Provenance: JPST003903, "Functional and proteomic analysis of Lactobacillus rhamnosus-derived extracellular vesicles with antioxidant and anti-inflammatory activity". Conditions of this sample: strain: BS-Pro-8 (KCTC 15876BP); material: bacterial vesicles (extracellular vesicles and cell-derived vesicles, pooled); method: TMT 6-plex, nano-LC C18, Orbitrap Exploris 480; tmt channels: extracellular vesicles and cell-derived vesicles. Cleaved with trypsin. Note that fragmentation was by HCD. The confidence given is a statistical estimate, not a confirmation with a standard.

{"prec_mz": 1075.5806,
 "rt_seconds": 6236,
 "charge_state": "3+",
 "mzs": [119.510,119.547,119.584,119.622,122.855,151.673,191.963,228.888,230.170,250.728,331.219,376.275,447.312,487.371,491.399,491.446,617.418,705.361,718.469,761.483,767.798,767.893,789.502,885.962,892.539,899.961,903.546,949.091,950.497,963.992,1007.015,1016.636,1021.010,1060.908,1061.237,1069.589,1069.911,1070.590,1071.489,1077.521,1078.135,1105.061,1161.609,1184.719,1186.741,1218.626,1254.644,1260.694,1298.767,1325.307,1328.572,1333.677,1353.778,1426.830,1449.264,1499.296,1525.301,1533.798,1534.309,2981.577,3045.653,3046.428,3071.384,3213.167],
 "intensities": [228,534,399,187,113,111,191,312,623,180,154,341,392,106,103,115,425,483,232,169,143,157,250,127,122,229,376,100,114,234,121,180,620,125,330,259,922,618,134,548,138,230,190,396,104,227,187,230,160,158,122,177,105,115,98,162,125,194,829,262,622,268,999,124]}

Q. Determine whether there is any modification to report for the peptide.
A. Yes, the peptide is modified: a TMT 6/10/11-plex tag on the N-terminus, a TMT 6/10/11-plex tag on K12 and a TMT 6/10/11-plex tag on K24.

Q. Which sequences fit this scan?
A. [TMT6plex]-TGTTDYSDEELK[TMT6plex]QNPALNATGIAK[TMT6plex]
Confidence: 99%

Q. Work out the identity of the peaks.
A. 230.17 whole tag, 331.22 b1+, 376.28 y1+, 447.31 y2+, 617.42 y4+, 705.36 b5+, 718.47 y5+, 789.50 y6+, 892.54 y13++, 899.96 b12++, 903.55 y7+, 949.09 y14++, 963.99 b13++, 1016.64 y8+, 1021.01 b14++, 1069.59 p-H2O+++, 1069.91 p-NH3+++, 1078.14 y16++, 1105.06 b16++, 1161.61 b17++, 1184.72 y10+, 1218.63 b18++, 1260.69 y19++, 1298.77 y11+, 1328.57 b10+, 1426.83 y12+

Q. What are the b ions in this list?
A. b1, b5, b10, b12, b13, b14, b16, b17 and b18.

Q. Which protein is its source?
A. Penicillin-binding protein (CYJ91_01840, A0AAP8J3K1), residues 574 to 597 (other genes whose proteins hold it: 3).

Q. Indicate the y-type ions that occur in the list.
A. y1, y2, y4, y5, y6, y7, y8, y10, y11, y12, y13, y14, y16 and y19.